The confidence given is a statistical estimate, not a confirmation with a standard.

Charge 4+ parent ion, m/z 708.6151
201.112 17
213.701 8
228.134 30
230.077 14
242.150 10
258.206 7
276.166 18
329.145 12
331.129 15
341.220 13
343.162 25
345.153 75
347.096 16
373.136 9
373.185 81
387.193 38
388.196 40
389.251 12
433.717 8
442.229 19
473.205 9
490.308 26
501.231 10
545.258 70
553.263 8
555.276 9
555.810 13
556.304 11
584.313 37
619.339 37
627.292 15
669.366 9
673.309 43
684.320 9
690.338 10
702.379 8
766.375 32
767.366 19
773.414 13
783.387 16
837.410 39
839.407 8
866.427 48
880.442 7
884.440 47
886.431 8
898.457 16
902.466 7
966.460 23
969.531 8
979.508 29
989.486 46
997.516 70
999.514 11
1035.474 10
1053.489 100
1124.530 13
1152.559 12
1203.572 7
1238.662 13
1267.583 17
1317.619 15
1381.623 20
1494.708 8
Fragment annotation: y2 at 276.166, y3 at 389.251, y5 at 619.339, y6 at 766.375, y7 at 837.410, y8 at 966.460, y9 at 1053.489, y10 at 1152.559, y11 at 1267.583, y12 at 1381.623, y13 at 1494.708, b7 at 783.387, b8 at 884.440, b9 at 997.516, b12 at 1238.662, y6-CH4SO at 702.379, y7-CH4SO at 773.414, y9-CH4SO at 989.486, y9-H2O at 1035.474, y12-CH4SO at 1317.619, b8-H2O at 866.427, b9-H2O at 979.508, a9 at 969.531, internal-GAV at 228.134, internal-LGA at 242.150, internal-NN[Deamidated]V at 329.145, internal-LGAV at 341.220, internal-INN[Deamidated] at 343.162, internal-VINN[Deamidated] at 442.229, internal-PIQTN[Deamidated] at 555.276, internal-PIQTN[Deamidated]E at 684.320
Best candidate: VPIQTN[Deamidated]ETLLGAVINN[Deamidated]VSEAM[Oxidation]ETLTR
Confidence: 80%
Competing matches: VPIQTN[Deamidated]ETLLGAVIN[Deamidated]NVSEAM[Oxidation]ETLTR (10%)
These differ only in where the modification sits.

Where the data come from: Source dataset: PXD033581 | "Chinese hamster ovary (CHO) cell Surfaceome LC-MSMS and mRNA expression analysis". Biological source: Cricetulus griseus. The study characterises the cell surface proteome (surfaceome) of Chinese hamster ovary (CHO) production cells by cell surface capture of N-glycoproteins, combined with mRNA expression data, to find growth and survival signaling receptors and ligands. It is a descriptive inventory without experimental groups. Cell surface glycans oxidised with periodate, labelled with biocytin hydrazide; lysis, trypsin digestion, streptavidin capture of glycopeptides, PNGaseF release; nano-LC-ESI-MS/MS on Q Exactive HF-X. Sample conditions: strain: CHO cells; material: cells; extract: cell surface capture N-glycopeptides (biotin hydrazide, streptavidin, PNGaseF release). Digestion was done with trypsin. The experiment used Q Exactive HF-X as its mass spectrometer.